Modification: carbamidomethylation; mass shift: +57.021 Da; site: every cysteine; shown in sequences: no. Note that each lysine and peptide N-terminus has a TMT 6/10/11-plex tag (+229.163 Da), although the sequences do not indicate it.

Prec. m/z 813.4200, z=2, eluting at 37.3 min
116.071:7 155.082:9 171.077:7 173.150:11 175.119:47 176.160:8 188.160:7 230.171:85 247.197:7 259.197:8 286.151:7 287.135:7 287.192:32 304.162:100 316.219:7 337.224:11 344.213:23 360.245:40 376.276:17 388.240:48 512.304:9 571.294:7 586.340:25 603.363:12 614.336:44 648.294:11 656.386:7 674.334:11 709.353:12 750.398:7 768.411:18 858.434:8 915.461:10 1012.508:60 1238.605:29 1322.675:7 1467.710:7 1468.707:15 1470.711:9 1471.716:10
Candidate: GTPEPGPLGATDER
How sure: 99%
Other possibilities: none in contention
PTMs: only the fixed ones
Chemical formula: C66[13C]4H113N18[15N]O25
Precursor error: -0.3 ppm
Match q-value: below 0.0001
Order not fixed by the main ion series: P3-E4, P7-L8, G9-D12
Fragment ions:
mz,ion
155.082,internal-PG
175.119,y1+
230.171,whole tag
259.197,a1+
286.151,y2-H2O+
287.135,y2-NH3+
287.192,b1+
304.162,y2+
360.245,a2+
388.240,b2+
586.340,a4+
614.336,b4+
648.294,y6+
750.398,b6-H2O+
768.411,b6+
858.434,y8+
915.461,y9+
1012.508,y10+
1238.605,y12+
1322.675,b12+

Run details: Source species: Mus musculus. The proteins had been digested by trypsin. MS used: Q Exactive HF.